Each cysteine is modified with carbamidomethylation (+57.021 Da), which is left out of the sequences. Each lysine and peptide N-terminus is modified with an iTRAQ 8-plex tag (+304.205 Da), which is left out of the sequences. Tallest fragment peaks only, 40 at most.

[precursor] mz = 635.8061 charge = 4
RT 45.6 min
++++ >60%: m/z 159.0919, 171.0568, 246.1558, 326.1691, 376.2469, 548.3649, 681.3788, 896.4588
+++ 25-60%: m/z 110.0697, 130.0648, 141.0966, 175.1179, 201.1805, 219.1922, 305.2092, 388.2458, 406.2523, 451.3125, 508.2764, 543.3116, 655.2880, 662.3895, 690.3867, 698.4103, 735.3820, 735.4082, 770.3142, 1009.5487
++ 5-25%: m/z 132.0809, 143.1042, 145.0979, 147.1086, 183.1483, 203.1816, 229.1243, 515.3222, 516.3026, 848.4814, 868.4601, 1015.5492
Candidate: THFPLDVQWNDLDYMDAR 0.90
Modifications: only the fixed ones
Precursor error: -6.1 ppm
Explained intensity: 40%
Backbone bonds with an ion: 8 of 17
From protein: Lysosomal alpha-glucosidase (Gaa, P70699)
Position in protein: 394-411
Species: Mus musculus
Precursor neutral mass: 2539.195 Da
Identified fragments: y(1)+ (175.1179), y(2)+ (246.1558), y(5)+ (655.2880), y(6)+ (770.3142), b(1)+ (406.2523), b(2)+ (543.3116), b(3)+ (690.3867), b(6)+ (1015.5492), b(6)++ (508.2764), a(2)+ (515.3222), a(3)+ (662.3895), int PLD (326.1691), imm H (110.0697), imm W (159.0919), cleaved tag (305.2092)

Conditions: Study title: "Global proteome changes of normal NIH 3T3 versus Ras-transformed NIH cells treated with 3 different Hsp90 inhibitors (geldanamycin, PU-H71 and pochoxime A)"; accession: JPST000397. Sample species: Mus musculus. The sample: material: cultured fibroblast cells; time: 24 h treatment; medium: DMEM with 10% fetal bovine serum; mixed in run: normal NIH-3T3 and Ras-transformed NIH-3T3 cells treated with vehicle (DMSO), geldanamycin, PU-H71 or pochoxime A. The digesting enzyme was trypsin. MS used: TripleTOF 5600.